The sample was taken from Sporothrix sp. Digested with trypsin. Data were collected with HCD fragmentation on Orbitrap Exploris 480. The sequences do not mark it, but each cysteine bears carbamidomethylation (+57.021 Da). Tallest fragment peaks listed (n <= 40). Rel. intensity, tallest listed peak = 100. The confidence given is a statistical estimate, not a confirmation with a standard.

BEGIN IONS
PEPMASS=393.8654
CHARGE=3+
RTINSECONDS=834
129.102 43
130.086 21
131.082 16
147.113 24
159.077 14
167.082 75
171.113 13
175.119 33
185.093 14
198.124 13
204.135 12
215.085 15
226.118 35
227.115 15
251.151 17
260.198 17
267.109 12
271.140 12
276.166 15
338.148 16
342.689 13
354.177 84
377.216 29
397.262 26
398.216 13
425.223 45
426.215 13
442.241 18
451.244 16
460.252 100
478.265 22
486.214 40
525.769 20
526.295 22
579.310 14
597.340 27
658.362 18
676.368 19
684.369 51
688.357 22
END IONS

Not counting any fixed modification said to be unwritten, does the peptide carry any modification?
None to report.

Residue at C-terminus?
It is arginine (R).

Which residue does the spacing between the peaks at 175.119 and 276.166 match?
A difference of 101.047 is observed; it matches threonine (T), residue mass 101.048.

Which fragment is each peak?
175.119  y1 +R
276.166  y2 +T
377.216  y3 +T
478.265  y4 +T
579.310  y5 +T
676.368  y6 +P
460.252  y8^2 +SR
525.769  y9^2 +M
658.362  y6-H2O
451.244  y8-H2O^2
486.214  b4-H2O
442.241  int. SRPT

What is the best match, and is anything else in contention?
EMSRPTTTTR
Match confidence: secure
Close rivals: n/a

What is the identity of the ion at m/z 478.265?
The annotation at m/z 478.265 is y4, which stands for the last 4 residues (TTTR), charge 1+.

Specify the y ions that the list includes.
y1, y2, y3, y4, y5, y6, y8 and y9.

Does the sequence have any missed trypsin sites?
No missed cleavages.

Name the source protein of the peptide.
Fatty acid synthase subunit alpha (FAS1_1, A0ABP0B1I3, Sporothrix eucalyptigena), residues 1334 to 1343 (other genes whose proteins hold it: 2).